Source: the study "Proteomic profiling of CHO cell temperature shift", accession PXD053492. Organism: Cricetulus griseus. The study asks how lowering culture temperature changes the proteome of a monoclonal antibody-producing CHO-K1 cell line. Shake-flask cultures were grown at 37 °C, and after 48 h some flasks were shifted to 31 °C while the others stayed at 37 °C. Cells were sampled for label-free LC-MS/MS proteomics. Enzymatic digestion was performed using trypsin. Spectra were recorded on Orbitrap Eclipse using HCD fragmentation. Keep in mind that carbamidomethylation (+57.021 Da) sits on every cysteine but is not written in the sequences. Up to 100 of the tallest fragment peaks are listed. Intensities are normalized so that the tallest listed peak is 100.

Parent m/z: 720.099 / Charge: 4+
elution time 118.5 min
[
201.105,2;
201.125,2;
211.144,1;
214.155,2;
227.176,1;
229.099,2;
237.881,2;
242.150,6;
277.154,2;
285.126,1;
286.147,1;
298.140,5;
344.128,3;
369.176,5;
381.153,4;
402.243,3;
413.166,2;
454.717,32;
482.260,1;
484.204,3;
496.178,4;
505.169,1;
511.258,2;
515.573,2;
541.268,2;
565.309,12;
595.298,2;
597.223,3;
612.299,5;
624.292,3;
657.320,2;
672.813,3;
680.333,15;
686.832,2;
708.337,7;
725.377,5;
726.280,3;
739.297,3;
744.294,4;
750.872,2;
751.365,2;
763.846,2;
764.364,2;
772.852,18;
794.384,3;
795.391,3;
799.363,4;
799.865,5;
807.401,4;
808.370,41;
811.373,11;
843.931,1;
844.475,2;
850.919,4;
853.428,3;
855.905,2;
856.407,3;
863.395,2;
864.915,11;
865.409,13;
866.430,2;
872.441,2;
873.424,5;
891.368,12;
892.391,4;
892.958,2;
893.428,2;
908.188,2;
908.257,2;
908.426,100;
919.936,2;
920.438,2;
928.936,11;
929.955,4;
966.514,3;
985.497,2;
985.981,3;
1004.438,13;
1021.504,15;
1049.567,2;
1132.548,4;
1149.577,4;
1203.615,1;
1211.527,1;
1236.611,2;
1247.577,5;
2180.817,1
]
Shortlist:
  DQHDTFFLKDPAEALQLPMDYVQR (confidence 99%)
Mods: none | Molecular formula: C129H193N33O40S | Calculated monoisotopic mass: 2876.3803 Da | Bond coverage: 19 of 23 | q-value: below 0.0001 | Protein: Phenylalanine--tRNA ligase alpha subunit (Farsa, G3HCX7) | Protein positions: 272-295 | Observed mass: 2876.367 Da | Residues the ladder does not order: D1-H3, V22-R24
Assigned peaks:
mz,ion
402.243,y(3)
565.309,y(4)
680.333,y(5)
811.373,y(6)
908.426,y(7)
454.717,y(7)²⁺
1021.504,y(8)
511.258,y(8)²⁺
1149.577,y(9)
873.424,y(15)²⁺
381.153,b(3)
496.178,b(4)
597.223,b(5)
744.294,b(6)
891.368,b(7)
1004.438,b(8)
1132.548,b(9)
1247.577,b(10)
624.292,b(10)²⁺
672.813,b(11)²⁺
708.337,b(12)²⁺
772.852,b(13)²⁺
515.573,b(13)³⁺
808.370,b(14)²⁺
864.915,b(15)²⁺
928.936,b(16)²⁺
985.497,b(17)²⁺
657.320,b(17)³⁺
286.147,y(2)-NH3
807.401,y(14)-NH3²⁺
726.280,b(6)-H2O
763.846,b(13)-H2O²⁺
799.363,b(14)-H2O²⁺
799.865,b(14)-NH3²⁺
855.905,b(15)-H2O²⁺
856.407,b(15)-NH3²⁺
919.936,b(16)-H2O²⁺
920.438,b(16)-NH3²⁺
201.105,int. PM-CO
211.144,int. LP
214.155,int. LQ-CO
229.099,int. PM
242.150,int. LQ
298.140,int. PAE
344.128,int. PMD
369.176,int. PAEA
413.166,int. DPAE
482.260,int. PAEAL
865.409,b(15)²⁺ isotope